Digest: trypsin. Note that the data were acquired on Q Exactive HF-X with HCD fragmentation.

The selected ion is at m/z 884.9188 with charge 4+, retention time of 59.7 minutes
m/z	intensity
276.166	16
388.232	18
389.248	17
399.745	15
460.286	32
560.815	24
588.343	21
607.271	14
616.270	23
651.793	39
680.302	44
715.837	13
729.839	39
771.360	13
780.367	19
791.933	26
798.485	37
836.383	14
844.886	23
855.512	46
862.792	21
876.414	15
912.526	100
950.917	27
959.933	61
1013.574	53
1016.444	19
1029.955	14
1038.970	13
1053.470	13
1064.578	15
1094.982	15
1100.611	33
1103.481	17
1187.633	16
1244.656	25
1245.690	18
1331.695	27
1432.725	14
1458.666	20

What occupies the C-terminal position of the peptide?
Arginine, i.e. R.

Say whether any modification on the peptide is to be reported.
No reportable modification.

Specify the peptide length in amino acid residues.
Residues: 33.

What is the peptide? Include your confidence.
RTEHNQSYSQAGVTETEWTSGSSTGGPLQALTR
Confidence: very strong

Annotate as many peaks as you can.
y2 at 276.166 | y3 at 389.248 | y7 2+ at 399.745 | y4 at 460.286 | y5 at 588.343 | b10-H2O 2+ at 607.271 | b10 2+ at 616.270 | b11 2+ at 651.793 | b12 2+ at 680.302 | b13 2+ at 729.839 | b14-H2O 2+ at 771.360 | b14 2+ at 780.367 | y7 at 798.485 | b15-NH3 2+ at 836.383 | b15 2+ at 844.886 | y8 at 855.512 | y9 at 912.526 | b17-H2O 2+ at 950.917 | b17 2+ at 959.933 | y10 at 1013.574 | b8 at 1016.444 | b19-NH3 2+ at 1094.982 | y11 at 1100.611 | b9 at 1103.481 | y12 at 1187.633 | y13 at 1244.656 | y14 at 1331.695 | y15 at 1432.725 | b13 at 1458.666

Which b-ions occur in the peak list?
b8, b9, b10, b11, b12, b13, b14, b15 and b17.

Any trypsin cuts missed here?
Missed cleavage count: 1; located after R1.

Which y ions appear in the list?
y2, y3, y4, y5, y7, y8, y9, y10, y11, y12, y13, y14 and y15.

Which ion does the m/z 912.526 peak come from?
The peak at m/z 912.526 comes from y9, that is, the last 9 residues (GGPLQALTR), charge 1+.